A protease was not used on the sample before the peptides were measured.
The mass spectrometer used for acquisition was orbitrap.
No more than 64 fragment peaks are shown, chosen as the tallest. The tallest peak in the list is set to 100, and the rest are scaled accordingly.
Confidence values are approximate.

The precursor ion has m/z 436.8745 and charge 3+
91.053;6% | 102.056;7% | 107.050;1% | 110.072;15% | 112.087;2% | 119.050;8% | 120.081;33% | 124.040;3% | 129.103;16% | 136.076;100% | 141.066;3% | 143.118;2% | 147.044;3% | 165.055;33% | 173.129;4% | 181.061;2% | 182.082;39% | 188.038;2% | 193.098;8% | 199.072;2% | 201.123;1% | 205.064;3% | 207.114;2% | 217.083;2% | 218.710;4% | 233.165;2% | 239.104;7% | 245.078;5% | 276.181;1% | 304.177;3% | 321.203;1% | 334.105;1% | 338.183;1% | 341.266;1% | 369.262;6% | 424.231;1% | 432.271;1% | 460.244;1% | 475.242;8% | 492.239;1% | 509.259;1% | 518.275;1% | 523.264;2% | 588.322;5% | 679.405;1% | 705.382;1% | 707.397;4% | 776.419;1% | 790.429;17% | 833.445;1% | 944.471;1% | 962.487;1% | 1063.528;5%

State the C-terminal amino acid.
Tyrosine [Y].

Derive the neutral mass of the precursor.
1307.602 Da; that is (m/z − 1.00728) times 3.

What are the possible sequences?
RFKFAGM[Oxidation]ESGY, very strong

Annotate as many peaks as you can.
- Imm-Y, 136.08
- y1, 182.08
- Imm-F, 120.08
- Imm-E, 102.06
- y2, 239.10
- b10-64, 1063.53
- b6, 707.40
- internal GM[Oxidation], 205.06
- b2, 304.18
- Imm-R-17, 112.09
- internal ES-18, 199.07
- internal ES, 217.08
- b3, 432.27
- b8^2, 492.24
- a6, 679.41
- a2, 276.18
- internal GM[Oxidation]E, 334.11

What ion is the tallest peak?
The ion Imm-Y accounts for m/z 136.076: the immonium ion of tyrosine.